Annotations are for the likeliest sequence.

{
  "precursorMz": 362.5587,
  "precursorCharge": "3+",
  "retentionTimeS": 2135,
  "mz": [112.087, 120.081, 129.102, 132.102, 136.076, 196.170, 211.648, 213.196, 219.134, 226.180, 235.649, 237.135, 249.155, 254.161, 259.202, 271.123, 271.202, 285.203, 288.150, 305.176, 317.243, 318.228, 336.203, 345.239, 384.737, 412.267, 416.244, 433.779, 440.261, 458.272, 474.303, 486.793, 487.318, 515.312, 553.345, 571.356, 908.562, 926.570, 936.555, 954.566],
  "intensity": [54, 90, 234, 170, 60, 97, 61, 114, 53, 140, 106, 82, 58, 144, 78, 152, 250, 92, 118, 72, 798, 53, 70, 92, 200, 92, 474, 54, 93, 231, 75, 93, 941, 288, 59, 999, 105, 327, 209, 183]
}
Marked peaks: y1 +L 132.102 | y2 +S 219.134 | y4 +RV 474.303 | y5 +P 571.356 | b2 +MR 288.150 | b3 +K 416.244 | b4 +V 515.312 | b6²⁺ +PR 384.737 | b8 +VS 954.566 | y5-H2O 553.345 | b2-NH3 271.123 | b4-H2O²⁺ 249.155 | b8-H2O 936.555 | a4 487.318 | a8 926.570 | internal PRVS 440.261 | immonium R-NH3 112.087
Sequence: MRKVPRVSL
Certainty: high
Share of listed intensity explained: 58%; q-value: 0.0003; Source protein: Transcription intermediary factor 1-beta (TRIM28, Q13263); Location: 482-490; Taxon: Homo sapiens; Neutral mass: 1084.654 Da; Residues whose order the peaks leave open: M1-R2

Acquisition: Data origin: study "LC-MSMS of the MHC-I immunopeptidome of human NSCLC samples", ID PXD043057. Sample origin: Homo sapiens. Experimental condition: material: lung tumor tissue; clinical group: non-small cell lung carcinoma; extract: MHC class I immunoprecipitation (W6/32), eluted peptides. No protease digestion was performed before the peptides were measured. Spectra from orbitrap.